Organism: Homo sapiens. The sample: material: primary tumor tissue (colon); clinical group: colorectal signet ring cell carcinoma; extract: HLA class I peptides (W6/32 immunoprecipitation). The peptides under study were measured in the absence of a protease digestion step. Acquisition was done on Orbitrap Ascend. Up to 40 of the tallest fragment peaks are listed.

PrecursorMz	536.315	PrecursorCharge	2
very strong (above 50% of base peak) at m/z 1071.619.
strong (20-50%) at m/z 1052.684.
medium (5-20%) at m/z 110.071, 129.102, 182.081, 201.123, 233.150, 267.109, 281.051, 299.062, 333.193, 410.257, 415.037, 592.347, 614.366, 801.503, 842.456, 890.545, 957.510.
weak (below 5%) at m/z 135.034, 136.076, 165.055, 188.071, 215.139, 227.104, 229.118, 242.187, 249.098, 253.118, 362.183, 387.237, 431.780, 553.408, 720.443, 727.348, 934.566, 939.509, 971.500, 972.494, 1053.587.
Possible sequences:
* HEIVLKVAY - 0.99
Modifications: none; Formula: C51H82N12O13; Calculated mass: 1070.6124 Da; Explained intensity: 55%; Cleavages seen: 6 of 8; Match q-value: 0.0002; Source protein: Nuclear pore complex protein Nup133 (NUP133, Q8WUM0); Residues: 782-790; Species: Homo sapiens; Neutral mass: 1070.615 Da
Marked peaks:
110.07,Imm-H
136.08,Imm-Y
182.08,y1+
249.10,b2-H2O+
253.12,y2+
267.11,b2+
362.18,b3-H2O+
410.26,b7++
592.35,b5+
720.44,b6+
801.50,b7-H2O+
890.55,b8+
934.57,y8+
1071.62,precursor+